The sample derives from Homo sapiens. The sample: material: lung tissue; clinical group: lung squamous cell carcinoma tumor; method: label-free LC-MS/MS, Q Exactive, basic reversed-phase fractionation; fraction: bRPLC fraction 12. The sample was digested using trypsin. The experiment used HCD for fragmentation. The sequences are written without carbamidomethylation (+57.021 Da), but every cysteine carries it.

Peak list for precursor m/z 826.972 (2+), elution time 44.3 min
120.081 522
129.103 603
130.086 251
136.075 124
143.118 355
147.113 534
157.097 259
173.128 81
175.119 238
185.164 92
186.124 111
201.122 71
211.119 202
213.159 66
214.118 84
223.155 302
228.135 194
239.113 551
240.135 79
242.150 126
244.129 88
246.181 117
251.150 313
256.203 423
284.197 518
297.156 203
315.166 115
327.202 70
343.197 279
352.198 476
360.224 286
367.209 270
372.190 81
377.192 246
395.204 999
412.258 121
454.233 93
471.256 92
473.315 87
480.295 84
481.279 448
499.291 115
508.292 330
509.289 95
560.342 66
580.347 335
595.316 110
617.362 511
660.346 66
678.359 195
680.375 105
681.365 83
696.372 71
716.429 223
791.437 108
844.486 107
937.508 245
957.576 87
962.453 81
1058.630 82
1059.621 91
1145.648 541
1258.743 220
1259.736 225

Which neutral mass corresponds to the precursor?
First m/z − 1.00728, then × 2: 1651.929 Da.

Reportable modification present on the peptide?
Yes, it has carbamylation on the N-terminus.

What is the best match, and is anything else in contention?
* (+43.01)-ITHLSTLQVGSLNVK (high)

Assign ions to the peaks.
147.113 is y1+, 246.181 is y2+, 360.224 is y3+, 473.315 is y4+, 560.342 is y5+, 617.362 is y6+, 716.429 is y7+, 844.486 is y8+, 957.576 is y9+, 1058.630 is y10+, 1145.648 is y11+, 1258.743 is y12+, 157.097 is b1+, 395.204 is b3+, 508.292 is b4+, 595.316 is b5+, 696.372 is b6+, 937.508 is b8+, 130.086 is y1-NH3+, 343.197 is y3-NH3+, 240.135 is b2-H2O+, 377.192 is b3-H2O+, 678.359 is b6-H2O+, 791.437 is b7-H2O+, 129.103 is a1+, 367.209 is a3+, 480.295 is a4+, 173.128 is internal LS-CO, 186.124 is internal NV-CO, 201.122 is internal LS, 211.119 is internal TH-CO, 214.118 is internal NV, 223.155 is internal HL-CO, 228.135 is internal QV, 239.113 is internal TH, 242.150 is internal LQ, 244.129 is internal VGS, 251.150 is internal HL, 297.156 is internal SLN-H2O, 315.166 is internal SLN, 327.202 is internal LNV, 352.198 is internal THL, 372.190 is internal QVGS, 1259.736 is y12+ isotope

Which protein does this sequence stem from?
Hydroxyacylglutathione hydrolase, mitochondrial (HAGH, Q16775), residues 137 to 151.

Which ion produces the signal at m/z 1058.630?
Assignment for m/z 1058.630: y10+, i.e. the last 10 residues (TLQVGSLNVK), charge 1+.

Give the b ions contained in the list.
b1, b3, b4, b5, b6 and b8.